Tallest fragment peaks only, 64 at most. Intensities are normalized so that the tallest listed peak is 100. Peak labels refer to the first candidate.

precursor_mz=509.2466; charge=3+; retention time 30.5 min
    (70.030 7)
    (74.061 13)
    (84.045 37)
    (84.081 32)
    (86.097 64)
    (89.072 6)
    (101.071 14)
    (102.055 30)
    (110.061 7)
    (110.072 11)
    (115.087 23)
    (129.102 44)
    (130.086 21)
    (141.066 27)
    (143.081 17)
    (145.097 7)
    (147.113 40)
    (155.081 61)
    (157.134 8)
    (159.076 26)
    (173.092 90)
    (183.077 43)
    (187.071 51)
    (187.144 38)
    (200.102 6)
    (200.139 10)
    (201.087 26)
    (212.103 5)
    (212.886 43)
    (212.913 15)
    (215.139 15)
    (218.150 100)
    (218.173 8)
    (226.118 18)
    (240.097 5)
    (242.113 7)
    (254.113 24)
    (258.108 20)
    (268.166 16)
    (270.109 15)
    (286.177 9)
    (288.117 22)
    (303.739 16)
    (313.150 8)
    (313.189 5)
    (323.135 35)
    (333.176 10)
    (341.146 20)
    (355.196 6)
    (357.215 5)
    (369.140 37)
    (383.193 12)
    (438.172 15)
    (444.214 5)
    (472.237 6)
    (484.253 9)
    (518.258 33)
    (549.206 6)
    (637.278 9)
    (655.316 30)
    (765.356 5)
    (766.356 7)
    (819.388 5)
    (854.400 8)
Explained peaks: 147.113 -> y1+, 74.061 -> y1++, 218.150 -> y2+, 333.176 -> y3+, 518.258 -> y5+, 655.316 -> y6+, 484.253 -> y9++, 201.087 -> b2+, 129.102 -> y1-H2O+, 130.086 -> y1-NH3+, 200.139 -> y2-H2O+, 444.214 -> y4-NH3+, 765.356 -> y7-H2O+, 766.356 -> y7-NH3+, 183.077 -> b2-H2O+, 254.113 -> b3-H2O+, 369.140 -> b4-H2O+, 102.055 -> a1+, 173.092 -> a2+, 115.087 -> internal AA-CO, 143.081 -> internal AA, 159.076 -> internal AD-CO, 187.071 -> internal AD, 187.144 -> internal TL-CO, 200.102 -> internal AQ, 215.139 -> internal TL, 258.108 -> internal AAD, 268.166 -> internal ATL-H2O, 270.109 -> internal DAT-H2O, 286.177 -> internal ATL, 288.117 -> internal DAT, 313.189 -> internal LAQ, 357.215 -> internal ATLA, 438.172 -> internal HGQD, 84.045 -> immonium E-H2O, 84.081 -> immonium K-NH3, 86.097 -> immonium L/I, 101.071 -> immonium Q, 110.072 -> immonium H
Candidate: EAADATLAQHGQDAK
Conf.: near certain
Molecular formula: C62H100N20O25; Share of listed intensity explained: 74%; From protein: Exopolysaccharide export protein/domain GumC/Wzc1 (GumC) (R53137_KAKDMLNK_00104, A0ABN9YNG7); Organism: Fructobacillus tropaeoli

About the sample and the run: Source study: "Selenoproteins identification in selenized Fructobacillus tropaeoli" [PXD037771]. The sample is from Fructobacillus tropaeoli. Experimental condition: strain: CRL 2034; material: cell-free extract; medium: MRSf; time: 24 h growth; extract: size-exclusion chromatography selenium peak fraction, trypsin digest. Protein digestion was performed with trypsin. Instrument = Q Exactive HF; fragmentation = HCD.